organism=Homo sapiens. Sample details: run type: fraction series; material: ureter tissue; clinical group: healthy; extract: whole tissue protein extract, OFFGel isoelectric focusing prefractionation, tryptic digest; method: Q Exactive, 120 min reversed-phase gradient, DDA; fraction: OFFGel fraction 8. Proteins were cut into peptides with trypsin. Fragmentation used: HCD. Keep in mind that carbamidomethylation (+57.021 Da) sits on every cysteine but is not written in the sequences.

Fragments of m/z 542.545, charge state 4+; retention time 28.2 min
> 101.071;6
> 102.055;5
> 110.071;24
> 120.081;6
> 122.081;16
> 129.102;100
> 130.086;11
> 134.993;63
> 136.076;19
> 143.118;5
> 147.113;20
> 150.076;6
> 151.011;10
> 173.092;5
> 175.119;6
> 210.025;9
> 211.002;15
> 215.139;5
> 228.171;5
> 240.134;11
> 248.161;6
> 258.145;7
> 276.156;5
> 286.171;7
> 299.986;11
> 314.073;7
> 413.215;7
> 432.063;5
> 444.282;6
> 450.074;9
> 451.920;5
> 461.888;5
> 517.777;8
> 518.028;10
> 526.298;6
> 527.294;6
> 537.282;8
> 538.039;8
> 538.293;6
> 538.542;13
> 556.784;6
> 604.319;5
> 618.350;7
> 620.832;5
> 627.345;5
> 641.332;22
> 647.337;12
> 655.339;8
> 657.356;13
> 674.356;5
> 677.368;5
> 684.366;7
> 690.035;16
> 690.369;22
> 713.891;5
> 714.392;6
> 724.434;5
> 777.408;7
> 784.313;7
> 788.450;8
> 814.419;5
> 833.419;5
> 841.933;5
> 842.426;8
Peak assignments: 102.055 -> E immonium, 110.071 -> H immonium, 129.102 -> y1-H2O, 130.086 -> y1-NH3, 147.113 -> y1, 228.171 -> b2, 258.145 -> y2-H2O, 276.156 -> y2, 413.215 -> y3, 451.920 -> y11 3+, 517.777 -> y17 4+, 518.028 -> y17 4+ isotope, 526.298 -> y4, 538.039 -> parent-H2O 4+, 538.293 -> parent-NH3 4+, 538.542 -> parent-NH3 4+ isotope, 556.784 -> y9 2+, 604.319 -> y15 3+, 620.832 -> y10 2+, 647.337 -> y16 3+, 655.339 -> y5, 674.356 -> b17 3+, 677.368 -> y11 2+, 684.366 -> b12-NH3 2+, 690.035 -> y17 3+, 690.369 -> y17 3+ isotope, 777.408 -> y13 2+, 814.419 -> b7, 833.419 -> y14-NH3 2+, 841.933 -> y14 2+
Peptide call: VKEKEAELKEAEKELHEK
Certainty: high
Next best: none
Formula: C94H159N25O33 | Calculated monoisotopic mass: 2166.1532 Da | Share of listed intensity explained: 51% | Cleavages seen: 13 of 17 | Observed mass: 2166.151 Da | Order taken from the database: A6-E7, E10-K13